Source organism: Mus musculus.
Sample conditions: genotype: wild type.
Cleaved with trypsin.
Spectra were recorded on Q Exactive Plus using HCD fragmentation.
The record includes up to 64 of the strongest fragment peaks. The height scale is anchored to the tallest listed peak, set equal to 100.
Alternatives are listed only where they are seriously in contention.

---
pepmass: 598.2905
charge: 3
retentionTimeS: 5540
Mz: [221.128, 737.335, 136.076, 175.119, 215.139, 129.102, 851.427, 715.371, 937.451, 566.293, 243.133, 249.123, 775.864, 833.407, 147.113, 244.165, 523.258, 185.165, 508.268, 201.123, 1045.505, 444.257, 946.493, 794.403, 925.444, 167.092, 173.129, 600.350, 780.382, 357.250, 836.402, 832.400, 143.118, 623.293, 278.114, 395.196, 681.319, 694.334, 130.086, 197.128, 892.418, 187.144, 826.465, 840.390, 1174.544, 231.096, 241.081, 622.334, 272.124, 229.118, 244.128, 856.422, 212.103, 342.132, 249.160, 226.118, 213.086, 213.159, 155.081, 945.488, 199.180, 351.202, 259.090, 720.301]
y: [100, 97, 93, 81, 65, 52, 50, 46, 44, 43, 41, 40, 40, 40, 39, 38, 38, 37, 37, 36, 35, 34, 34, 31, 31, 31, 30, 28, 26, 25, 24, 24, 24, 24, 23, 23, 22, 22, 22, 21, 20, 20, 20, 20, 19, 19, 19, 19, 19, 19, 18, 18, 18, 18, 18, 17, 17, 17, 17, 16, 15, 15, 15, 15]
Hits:
* IEYNVEH[Carbamidomethyl]AVDYVER | 90%
Elemental formula: C79H117N21O27; Calculated monoisotopic mass: 1791.8428 Da; Error: +3.8 ppm; Bond coverage: 10 of 13; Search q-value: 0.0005; Residues the ladder does not order: N4-V5, Y11-E13
Assigned peaks: 175.119 is y1, 566.293 is y4, 681.319 is y5, 780.382 is y6, 851.427 is y7, 1045.505 is y8, 523.258 is y8++, 1174.544 is y9, 694.334 is y11++, 775.864 is y12++, 840.390 is y13++, 243.133 is b2, 833.407 is y7-H2O, 215.139 is a2, 136.076 is immonium Y